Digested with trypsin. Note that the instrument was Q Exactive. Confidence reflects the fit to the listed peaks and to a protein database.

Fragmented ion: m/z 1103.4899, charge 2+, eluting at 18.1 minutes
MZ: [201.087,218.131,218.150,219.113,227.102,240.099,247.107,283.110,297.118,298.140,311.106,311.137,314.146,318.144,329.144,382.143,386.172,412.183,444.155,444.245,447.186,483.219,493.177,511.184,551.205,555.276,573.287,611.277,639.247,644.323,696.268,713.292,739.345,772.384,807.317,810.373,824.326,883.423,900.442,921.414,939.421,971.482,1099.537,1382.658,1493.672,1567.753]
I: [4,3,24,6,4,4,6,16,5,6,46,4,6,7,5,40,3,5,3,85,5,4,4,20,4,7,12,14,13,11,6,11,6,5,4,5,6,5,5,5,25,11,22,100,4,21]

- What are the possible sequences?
  M(ox)YAEQGQPADGAAQQAEPEAK
Certainty: 0.99

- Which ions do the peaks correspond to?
  internal-AE at 201.09, y2 at 218.15, internal-EP at 227.10, b2-CH4SO at 247.11, a2 at 283.11, internal-AEP at 298.14, b2 at 311.11, internal-AEQ-H2O at 311.14, internal-QGQ at 314.15, b3-CH4SO at 318.14, internal-AEQ at 329.14, b3 at 382.14, internal-QPAD at 412.18, y4 at 444.25, b4-CH4SO at 447.19, internal-PADGAA at 483.22, b4-H2O at 493.18, b4 at 511.18, y5-H2O at 555.28, y5 at 573.29, b5 at 639.25, y6 at 644.32, b6 at 696.27, y7 at 772.38, b7 at 824.33, y8-NH3 at 883.42, y8 at 900.44, y9 at 971.48, y11 at 1099.54, y14 at 1382.66, y15-NH3 at 1493.67

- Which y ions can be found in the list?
  y2, y4, y5, y6, y7, y8, y9, y11 and y14.